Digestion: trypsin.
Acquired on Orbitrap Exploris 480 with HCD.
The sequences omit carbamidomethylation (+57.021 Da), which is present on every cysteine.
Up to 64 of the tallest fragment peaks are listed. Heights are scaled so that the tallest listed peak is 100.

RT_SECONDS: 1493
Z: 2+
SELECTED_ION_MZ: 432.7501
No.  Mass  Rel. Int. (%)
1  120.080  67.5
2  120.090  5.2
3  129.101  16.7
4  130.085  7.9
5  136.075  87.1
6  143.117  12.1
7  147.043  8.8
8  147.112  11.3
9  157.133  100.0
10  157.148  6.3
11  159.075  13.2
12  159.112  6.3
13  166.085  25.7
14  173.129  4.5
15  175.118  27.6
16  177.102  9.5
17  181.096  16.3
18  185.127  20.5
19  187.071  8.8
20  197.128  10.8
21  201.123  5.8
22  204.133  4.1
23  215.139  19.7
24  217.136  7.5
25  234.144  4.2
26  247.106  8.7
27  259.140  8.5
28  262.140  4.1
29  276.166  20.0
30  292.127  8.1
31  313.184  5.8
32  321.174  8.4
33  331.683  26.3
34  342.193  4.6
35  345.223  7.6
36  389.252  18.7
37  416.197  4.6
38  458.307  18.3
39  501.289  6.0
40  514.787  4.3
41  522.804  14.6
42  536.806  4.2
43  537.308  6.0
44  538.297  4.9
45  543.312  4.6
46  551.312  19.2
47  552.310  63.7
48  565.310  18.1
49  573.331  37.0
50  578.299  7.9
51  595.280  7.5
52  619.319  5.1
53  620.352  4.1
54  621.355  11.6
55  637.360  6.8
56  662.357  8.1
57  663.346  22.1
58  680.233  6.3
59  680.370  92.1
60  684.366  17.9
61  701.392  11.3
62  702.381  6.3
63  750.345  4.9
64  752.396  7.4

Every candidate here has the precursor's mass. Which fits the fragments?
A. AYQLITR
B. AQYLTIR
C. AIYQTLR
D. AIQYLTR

Select D (AIQYLTR).

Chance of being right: 98%
Assignments:
175.118 y1
276.166 y2
389.252 y3
552.310 y4
680.370 y5
185.127 b2
313.184 b3
259.140 y2-NH3
662.357 y5-H2O
663.346 y5-NH3
331.683 y5-H2O^2+
157.133 a2
197.128 internal LT-H2O
215.139 internal LT
292.127 internal QY
136.075 immonium Y